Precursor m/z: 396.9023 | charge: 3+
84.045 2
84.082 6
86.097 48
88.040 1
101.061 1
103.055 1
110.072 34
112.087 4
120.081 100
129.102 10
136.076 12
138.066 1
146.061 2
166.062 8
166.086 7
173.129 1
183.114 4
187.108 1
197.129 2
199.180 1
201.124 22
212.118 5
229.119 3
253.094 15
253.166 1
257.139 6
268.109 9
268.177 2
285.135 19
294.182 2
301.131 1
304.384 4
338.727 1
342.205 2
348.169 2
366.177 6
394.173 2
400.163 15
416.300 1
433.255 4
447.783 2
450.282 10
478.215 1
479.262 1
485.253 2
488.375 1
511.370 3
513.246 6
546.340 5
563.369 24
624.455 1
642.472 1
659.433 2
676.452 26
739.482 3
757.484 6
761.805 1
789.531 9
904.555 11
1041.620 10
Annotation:
y1 +F	166.086
y2 +K	294.182
y3 +R	450.282
y4 +I	563.369
y5 +L	676.452
y5++	338.727
y6 +I	789.531
y7 +D	904.555
y8 +H	1041.620
b2 +FH	285.135
b3 +D	400.163
b4 +I	513.246
y3-NH3	433.255
y4-NH3	546.340
a2	257.139
a4	485.253
internal DI-CO	201.124
internal DI	229.119
internal HD	253.094
internal DIL	342.205
internal HDI	366.177
internal HDIL	479.262
internal LIRK	511.370
imm K-NH3	84.082
imm L/I	86.097
imm D	88.040
imm H	110.072
imm R-NH3	112.087
imm F	120.081
Match: FHDILIRKF
P(correct): 0.99
Alternatives: n/a
Molecular formula: C58H89N15O12; Monoisotopic mass: 1187.6815 Da; Bonds covered: 8 of 8; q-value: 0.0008; From protein: Programmed cell death protein 6 (PDCD6, O75340); Position in protein: 130-138; Protein's organism: Homo sapiens; Precursor neutral mass: 1187.685 Da; Order taken from the database: none

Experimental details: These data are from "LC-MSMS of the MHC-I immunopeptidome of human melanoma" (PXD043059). The sample is from Homo sapiens. Experimental condition: extract: MHC class I immunoprecipitated peptides. The peptides were analyzed without enzymatic digestion. The data come from orbitrap.